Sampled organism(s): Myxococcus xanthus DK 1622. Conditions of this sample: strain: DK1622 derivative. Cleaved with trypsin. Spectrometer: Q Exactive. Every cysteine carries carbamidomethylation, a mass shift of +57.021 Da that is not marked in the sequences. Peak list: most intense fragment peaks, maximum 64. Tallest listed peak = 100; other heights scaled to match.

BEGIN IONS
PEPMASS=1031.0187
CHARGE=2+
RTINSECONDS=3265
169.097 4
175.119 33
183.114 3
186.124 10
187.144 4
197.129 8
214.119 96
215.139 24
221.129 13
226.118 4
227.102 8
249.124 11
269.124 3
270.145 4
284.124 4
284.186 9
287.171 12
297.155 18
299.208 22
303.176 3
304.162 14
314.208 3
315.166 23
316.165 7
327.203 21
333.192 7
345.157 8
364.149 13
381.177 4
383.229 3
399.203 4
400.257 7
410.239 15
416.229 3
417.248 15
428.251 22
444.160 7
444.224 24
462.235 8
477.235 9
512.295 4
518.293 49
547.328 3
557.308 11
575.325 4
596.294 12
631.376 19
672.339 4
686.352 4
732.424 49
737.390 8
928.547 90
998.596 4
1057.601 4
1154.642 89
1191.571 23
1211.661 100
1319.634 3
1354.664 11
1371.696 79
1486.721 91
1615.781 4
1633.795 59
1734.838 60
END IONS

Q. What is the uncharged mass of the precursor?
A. Take the m/z, subtract 1.00728, multiply what remains by 2, and you get 2060.023 Da.

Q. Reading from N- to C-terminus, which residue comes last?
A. The residue is arginine (R).

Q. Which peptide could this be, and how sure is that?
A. {"GGVITFDCGPEPVTITLER": "confident, 99%"}

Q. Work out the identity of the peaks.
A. 175.12: y(1), 304.16: y(2), 417.25: y(3), 518.29: y(4), 631.38: y(5), 732.42: y(6), 928.55: y(8), 1154.64: y(10), 1211.66: y(11), 1371.70: y(12), 686.35: y(12)++, 1486.72: y(13), 1633.80: y(14), 1734.84: y(15), 214.12: b(3), 327.20: b(4), 428.25: b(5), 575.33: b(6), 1354.66: y(12)-NH3, 1615.78: y(14)-H2O, 410.24: b(5)-H2O, 557.31: b(6)-H2O, 672.34: b(7)-H2O, 186.12: a(3), 299.21: a(4), 400.26: a(5), 547.33: a(6), 187.14: int. IT-CO, 197.13: int. PV, 215.14: int. IT, 221.13: int. TF-CO, 227.10: int. PE, 249.12: int. TF, 284.12: int. GPE, 314.21: int. VIT, 364.15: int. TFD, 381.18: int. GPEP, 477.24: int. ITFD

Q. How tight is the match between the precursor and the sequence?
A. Theoretical m/z = 1031.0197, thus error = -1.0 ppm.

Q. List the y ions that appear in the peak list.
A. y1, y2, y3, y4, y5, y6, y8, y10, y11, y12, y13, y14 and y15.

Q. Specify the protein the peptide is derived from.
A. Lipoprotein (MXAN_2793, Q1D8L3), residues 100 to 118.